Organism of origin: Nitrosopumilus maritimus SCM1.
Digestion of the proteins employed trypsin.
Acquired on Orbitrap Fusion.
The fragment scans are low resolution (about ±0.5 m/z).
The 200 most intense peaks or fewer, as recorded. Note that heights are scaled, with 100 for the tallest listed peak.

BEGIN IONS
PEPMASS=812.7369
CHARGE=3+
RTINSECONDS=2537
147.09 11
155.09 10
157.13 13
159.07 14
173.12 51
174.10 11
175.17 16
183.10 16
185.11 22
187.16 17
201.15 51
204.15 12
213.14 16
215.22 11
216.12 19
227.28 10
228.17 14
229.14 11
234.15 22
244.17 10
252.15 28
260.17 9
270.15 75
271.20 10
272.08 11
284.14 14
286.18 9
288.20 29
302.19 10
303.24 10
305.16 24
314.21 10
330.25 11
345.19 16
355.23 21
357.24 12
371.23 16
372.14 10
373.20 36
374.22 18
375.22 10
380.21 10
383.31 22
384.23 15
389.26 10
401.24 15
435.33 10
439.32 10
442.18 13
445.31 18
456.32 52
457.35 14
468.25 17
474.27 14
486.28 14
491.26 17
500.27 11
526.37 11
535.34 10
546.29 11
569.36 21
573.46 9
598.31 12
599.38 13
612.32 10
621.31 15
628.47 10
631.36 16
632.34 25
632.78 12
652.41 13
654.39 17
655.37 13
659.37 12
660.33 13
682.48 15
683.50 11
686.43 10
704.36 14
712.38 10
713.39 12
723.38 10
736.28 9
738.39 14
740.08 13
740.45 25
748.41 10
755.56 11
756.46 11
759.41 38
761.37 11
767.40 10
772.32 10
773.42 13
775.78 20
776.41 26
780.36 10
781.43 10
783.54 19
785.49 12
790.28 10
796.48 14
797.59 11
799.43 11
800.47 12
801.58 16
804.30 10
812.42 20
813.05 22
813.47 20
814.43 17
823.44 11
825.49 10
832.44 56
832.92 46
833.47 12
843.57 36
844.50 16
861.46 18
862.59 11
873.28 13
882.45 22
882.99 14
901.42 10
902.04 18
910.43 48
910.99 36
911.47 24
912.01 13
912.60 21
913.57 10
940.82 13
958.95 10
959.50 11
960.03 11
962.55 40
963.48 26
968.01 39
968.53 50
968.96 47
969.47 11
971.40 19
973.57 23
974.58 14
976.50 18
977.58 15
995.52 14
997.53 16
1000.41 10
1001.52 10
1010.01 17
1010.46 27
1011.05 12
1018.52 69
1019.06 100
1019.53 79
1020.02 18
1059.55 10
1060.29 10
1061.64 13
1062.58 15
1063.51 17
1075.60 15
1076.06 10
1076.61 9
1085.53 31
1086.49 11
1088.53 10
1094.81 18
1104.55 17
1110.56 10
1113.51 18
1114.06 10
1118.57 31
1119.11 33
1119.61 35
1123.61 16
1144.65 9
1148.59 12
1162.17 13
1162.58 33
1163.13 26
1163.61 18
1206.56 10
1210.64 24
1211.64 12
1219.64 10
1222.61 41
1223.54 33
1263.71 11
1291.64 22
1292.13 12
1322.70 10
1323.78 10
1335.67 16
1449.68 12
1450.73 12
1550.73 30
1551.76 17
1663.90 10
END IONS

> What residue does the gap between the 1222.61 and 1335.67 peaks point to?
The separation is 113.06, consistent with leucine or isoleucine (L/I) at residue mass 113.08.

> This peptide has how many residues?
22 amino acid residues.

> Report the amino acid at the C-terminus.
The residue is lysine (K).

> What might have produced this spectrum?
* LSSITDGVITNLHNGEMYWASK [almost certain, 99%]

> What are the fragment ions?
147.09 y1 +K | 234.15 y2 +S | 305.16 y3 +A | 491.26 y4 +W | 654.39 y5 +Y | 785.49 y6 +M | 971.40 y8 +GE | 1085.53 y9 +N | 1222.61 y10 +H | 1335.67 y11 +L | 1449.68 y12 +N | 1550.73 y13 +T | 1663.90 y14 +I | 832.44 y14^2+ | 910.43 y16^2+ +GV | 968.01 y17^2+ +D | 1018.52 y18^2+ +T | 1118.57 y20^2+ +SI | 1162.17 y21^2+ +S | 201.15 b2 +LS | 288.20 b3 +S | 401.24 b4 +I | 773.42 b8 | 973.57 b18^2+ | 270.15 b3-H2O | 173.12 a2 | 260.17 a3 | 159.07 imm. W | 1086.49 y9 isotope | 1223.54 y10 isotope | 1450.73 y12 isotope | 1551.76 y13 isotope

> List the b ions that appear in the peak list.
b2, b3, b4, b8 and b18.

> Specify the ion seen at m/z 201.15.
The ion observed at m/z 201.15 is b2. It represents the first 2 residues (LS), charge 1+.

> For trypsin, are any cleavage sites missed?
The peptide contains none.